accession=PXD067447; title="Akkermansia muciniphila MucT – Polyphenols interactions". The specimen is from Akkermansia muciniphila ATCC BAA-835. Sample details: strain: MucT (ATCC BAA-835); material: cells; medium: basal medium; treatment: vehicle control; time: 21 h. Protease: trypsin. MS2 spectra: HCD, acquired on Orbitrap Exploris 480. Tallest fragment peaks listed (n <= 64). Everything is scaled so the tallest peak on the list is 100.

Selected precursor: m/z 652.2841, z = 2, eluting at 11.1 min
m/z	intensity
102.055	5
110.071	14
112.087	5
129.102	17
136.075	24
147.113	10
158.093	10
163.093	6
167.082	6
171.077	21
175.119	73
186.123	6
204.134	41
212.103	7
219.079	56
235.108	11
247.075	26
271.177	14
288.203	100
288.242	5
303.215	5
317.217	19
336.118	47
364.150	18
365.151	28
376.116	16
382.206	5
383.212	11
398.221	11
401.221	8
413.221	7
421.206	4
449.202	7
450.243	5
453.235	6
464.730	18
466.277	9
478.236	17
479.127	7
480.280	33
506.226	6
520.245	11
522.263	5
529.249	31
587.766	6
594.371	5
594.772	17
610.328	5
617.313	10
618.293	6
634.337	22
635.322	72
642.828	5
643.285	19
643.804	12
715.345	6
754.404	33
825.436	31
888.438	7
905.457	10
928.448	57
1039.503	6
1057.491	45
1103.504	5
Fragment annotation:
m/z 102.055: Imm-E
m/z 112.087: Imm-R-NH3
m/z 136.075: Imm-Y
m/z 158.093: y1-NH3
m/z 175.119: y1
m/z 186.123: GK internal
m/z 219.079: a2
m/z 247.075: b2
m/z 303.215: y2
m/z 376.116: b3
m/z 413.221: y7²⁺
m/z 464.730: y8²⁺
m/z 466.277: y3
m/z 479.127: b4
m/z 520.245: y9-H2O²⁺
m/z 529.249: y9²⁺
m/z 594.371: y4
m/z 594.772: y10²⁺
m/z 754.404: y6
m/z 825.436: y7
m/z 928.448: y8
m/z 1057.491: y9
Candidate peptides: {"DMECACGKYKR": "99%"}
Formula: C52H86N16O17S3
Calculated monoisotopic mass: 1302.5519 Da
Mass error: +1.3 ppm
Intensity explained: 42%
Backbone bonds with an ion: 9 of 10
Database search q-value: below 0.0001
From protein: DNA-directed RNA polymerase subunit beta' (rpoC, B2UQY1)
Location: 70-80
Measured neutral mass: 1302.554 Da
Residues the ladder does not order: C6-G7